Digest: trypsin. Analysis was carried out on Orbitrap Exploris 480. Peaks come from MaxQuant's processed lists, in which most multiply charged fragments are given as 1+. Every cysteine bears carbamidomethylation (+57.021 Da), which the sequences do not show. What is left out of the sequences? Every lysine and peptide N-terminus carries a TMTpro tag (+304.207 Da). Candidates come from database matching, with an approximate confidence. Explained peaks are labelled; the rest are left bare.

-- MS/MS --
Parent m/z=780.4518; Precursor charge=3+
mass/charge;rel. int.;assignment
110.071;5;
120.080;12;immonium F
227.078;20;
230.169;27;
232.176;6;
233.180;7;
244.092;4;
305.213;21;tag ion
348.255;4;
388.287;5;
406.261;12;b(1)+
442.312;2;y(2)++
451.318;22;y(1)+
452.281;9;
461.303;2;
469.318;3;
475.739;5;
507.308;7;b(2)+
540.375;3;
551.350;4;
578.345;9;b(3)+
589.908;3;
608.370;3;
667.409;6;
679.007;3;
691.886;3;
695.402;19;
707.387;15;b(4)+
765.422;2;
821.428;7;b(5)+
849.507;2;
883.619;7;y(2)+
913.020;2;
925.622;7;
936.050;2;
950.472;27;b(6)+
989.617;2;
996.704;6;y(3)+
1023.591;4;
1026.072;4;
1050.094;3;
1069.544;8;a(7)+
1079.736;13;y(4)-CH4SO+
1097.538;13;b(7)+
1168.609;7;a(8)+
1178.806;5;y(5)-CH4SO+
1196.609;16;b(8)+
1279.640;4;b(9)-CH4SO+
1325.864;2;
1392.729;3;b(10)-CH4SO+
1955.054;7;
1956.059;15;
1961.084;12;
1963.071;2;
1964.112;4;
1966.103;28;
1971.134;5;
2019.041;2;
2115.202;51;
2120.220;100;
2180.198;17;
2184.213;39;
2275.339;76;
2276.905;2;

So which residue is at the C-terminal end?
The residue is lysine (K).

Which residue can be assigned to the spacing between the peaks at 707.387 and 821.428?
Difference 114.041, in line with asparagine (N) (residue mass 114.043).

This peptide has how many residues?
12 amino acid residues.

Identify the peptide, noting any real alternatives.
TTAENEFVM(ox)LKK (confidence 0.99)

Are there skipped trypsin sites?
The peptide has 1, after K11.